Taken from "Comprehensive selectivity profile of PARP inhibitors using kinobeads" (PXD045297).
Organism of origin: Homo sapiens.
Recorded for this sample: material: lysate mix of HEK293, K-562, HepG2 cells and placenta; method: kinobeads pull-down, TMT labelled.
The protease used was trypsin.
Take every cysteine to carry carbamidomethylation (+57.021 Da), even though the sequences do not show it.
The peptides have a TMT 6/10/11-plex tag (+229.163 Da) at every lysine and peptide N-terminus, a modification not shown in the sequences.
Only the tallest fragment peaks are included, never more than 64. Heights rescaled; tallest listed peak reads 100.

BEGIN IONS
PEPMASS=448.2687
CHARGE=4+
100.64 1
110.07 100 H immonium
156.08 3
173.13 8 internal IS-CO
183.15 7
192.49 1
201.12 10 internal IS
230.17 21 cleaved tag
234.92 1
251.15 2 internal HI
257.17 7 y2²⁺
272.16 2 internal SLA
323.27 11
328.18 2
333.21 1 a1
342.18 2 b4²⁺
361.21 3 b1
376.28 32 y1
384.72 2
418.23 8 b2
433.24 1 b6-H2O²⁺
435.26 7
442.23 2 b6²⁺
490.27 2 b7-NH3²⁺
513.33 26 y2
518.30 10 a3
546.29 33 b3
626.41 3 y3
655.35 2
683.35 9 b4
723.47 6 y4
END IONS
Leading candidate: MGQHISLAPIHK
Conf.: firm
Alternative assignments: none found
Molecular formula: C75[13C]8H138N20[15N]2O19S | Calculated mass: 1789.0438 Da | Share of listed intensity explained: 88% | Bonds covered: 9 of 11 | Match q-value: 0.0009 | Protein match: CDK-activating kinase assembly factor MAT1 (MNAT1, P51948) | Species: Homo sapiens | Residues the ladder does not order: I5-S6, L7-A8